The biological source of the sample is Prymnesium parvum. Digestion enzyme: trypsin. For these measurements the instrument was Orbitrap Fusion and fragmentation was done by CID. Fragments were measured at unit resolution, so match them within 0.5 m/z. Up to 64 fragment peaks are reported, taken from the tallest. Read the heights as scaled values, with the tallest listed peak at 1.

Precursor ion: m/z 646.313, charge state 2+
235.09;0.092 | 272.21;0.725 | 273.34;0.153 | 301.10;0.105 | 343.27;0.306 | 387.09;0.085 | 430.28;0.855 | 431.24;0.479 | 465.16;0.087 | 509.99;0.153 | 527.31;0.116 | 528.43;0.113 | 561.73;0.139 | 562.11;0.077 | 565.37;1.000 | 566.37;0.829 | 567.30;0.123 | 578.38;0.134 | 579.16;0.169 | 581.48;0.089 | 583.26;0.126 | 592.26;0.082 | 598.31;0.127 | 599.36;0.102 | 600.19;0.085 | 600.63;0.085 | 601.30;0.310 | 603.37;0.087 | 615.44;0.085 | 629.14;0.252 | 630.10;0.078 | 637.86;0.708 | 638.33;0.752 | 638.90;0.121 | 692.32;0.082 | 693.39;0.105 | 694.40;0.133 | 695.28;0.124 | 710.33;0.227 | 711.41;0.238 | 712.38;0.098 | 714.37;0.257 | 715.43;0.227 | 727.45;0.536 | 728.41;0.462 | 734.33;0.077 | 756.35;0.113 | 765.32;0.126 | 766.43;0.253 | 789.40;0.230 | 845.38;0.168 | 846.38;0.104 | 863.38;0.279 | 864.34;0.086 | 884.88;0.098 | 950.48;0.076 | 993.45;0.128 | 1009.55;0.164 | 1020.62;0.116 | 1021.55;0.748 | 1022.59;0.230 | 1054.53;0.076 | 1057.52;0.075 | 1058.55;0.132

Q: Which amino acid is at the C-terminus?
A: It is arginine (R).

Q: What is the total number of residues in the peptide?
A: Length: 12 residues.

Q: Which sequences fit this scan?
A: YADDLNGISPAR (0.98)

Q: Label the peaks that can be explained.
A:
235.09 b2
343.27 y3
430.28 y4
465.16 b4
578.38 b5
692.32 b6
714.37 y7
845.38 b8-NH3
846.38 b8-NH3 M+1
1057.52 y10